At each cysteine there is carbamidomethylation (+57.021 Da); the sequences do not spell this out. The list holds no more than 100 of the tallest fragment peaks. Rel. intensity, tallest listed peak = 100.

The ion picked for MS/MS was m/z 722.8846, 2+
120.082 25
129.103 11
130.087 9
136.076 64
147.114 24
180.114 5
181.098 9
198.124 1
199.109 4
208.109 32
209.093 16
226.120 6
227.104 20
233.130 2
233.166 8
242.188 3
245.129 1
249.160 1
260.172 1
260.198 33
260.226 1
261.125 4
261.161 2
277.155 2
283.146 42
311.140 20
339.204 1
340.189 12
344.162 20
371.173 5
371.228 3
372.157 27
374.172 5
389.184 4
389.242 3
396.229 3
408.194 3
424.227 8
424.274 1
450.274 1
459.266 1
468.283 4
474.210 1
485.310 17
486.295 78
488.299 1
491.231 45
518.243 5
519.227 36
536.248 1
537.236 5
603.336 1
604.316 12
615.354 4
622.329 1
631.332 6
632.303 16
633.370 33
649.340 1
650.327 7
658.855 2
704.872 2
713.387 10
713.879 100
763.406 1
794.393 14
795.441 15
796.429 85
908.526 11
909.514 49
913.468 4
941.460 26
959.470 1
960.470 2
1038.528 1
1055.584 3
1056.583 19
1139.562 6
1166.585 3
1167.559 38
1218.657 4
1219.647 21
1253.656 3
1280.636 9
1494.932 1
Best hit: QPYFIYFPQ[+0.9840]IK
Estimated confidence: almost certain, 99%
PTMs: deamidation on Q9 | Elemental formula: C74H101N13O17 | Calculated mass: 1443.7438 Da | Mass error: +7.5 ppm | Matched intensity: 81% | Source protein: Abasic site processing protein HMCES (HMCES, Q96FZ2) | Protein positions: 138-148 | Species: Homo sapiens | Observed mass: 1443.755 Da
Fragment matches:
713.879,prec-H2O++
796.429,y6
486.295,y4
136.076,Imm-Y
909.514,y7
283.146,YF-CO internal
1167.559,b9-H2O
519.227,b4-NH3
633.370,y5
260.198,y2
208.109,b2-H2O
372.157,b3-NH3
941.460,b7-H2O
120.082,Imm-F
147.114,y1
1219.647,y9
311.140,YF internal
227.104,PQ[+0.9840] internal
1056.583,y8
209.093,b2-NH3
794.393,b6-H2O
340.189,PQ[+0.9840]I internal
129.103,y1-H2O
1280.636,b10-H2O
130.087,y1-NH3
233.166,FI-CO internal
424.227,YFI internal
631.332,b5-H2O
226.120,b2
518.243,b4-H2O
537.236,YFPQ[+0.9840] internal
374.172,FPQ[+0.9840] internal
371.173,b3-H2O
199.109,PQ[+0.9840]-CO internal
261.125,PY internal
468.283,y4-H2O
389.184,b3
408.194,PYF internal
371.228,y3-H2O
389.242,y3
242.188,y2-H2O
277.155,IY internal
658.855,y10++
261.161,FI internal
233.130,PY-CO internal
649.340,b5
245.129,FP internal
198.124,a2
959.470,b7
249.160,IY-CO internal
536.248,b4

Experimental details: Source organism: Homo sapiens. Proteolysis: trypsin. The fragments were produced by HCD.